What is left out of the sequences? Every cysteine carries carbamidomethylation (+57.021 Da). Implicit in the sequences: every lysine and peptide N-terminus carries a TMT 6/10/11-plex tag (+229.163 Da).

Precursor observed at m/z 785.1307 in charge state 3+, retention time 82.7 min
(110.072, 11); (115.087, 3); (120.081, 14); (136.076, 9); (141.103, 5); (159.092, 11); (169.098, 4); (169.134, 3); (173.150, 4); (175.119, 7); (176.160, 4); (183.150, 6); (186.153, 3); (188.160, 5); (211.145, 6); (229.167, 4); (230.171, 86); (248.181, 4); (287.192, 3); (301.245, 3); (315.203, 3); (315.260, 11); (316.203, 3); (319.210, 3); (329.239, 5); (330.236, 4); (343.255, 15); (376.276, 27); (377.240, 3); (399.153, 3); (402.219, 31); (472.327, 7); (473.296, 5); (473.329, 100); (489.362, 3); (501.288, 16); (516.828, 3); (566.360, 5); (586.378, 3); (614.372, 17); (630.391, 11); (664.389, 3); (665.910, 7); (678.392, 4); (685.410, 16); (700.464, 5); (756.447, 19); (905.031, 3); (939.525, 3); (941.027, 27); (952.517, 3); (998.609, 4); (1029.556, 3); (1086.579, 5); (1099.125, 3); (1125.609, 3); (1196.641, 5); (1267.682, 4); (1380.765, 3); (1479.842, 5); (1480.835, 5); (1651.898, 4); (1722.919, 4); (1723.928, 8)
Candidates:
  GDVLAAWSGIRPLVTDPK [near certain]
PTMs: only the fixed ones
Elemental formula: C102[13C]8H179N25[15N]2O29
Theoretical neutral mass: 2352.3571 Da
Share of listed intensity explained: 63%
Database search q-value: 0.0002
Taxon: Mus musculus
Fragment annotation: 473.329: y2, 230.171: whole tag, 402.219: b2, 376.276: y1, 941.027: b16^2, 756.447: b6, 614.372: b4, 501.288: b3, 685.410: b5, 159.092: imm(W), 183.150: int. PL-CO, 211.145: int. PL, 473.296: a3, 1086.579: b9, 678.392: b11^2, 998.609: y7, 287.192: b1, 586.378: a4, 1029.556: b8

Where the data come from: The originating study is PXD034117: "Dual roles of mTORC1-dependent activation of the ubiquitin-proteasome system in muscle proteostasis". The origin of the sample is Mus musculus. Proteomics of mouse muscle with chronic mTORC1 stimulation through muscle-specific Tsc1 deletion, with or without PKB/Akt stimulation, compared with controls. The study tests how mTORC1 drives ubiquitin-proteasome system stimulation and muscle atrophy. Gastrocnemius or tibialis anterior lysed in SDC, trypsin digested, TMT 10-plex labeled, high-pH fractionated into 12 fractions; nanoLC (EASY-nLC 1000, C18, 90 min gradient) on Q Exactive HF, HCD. Sample conditions: material: skeletal muscle. Enzymatic digestion was performed using trypsin. Instrument for these spectra: Q Exactive HF.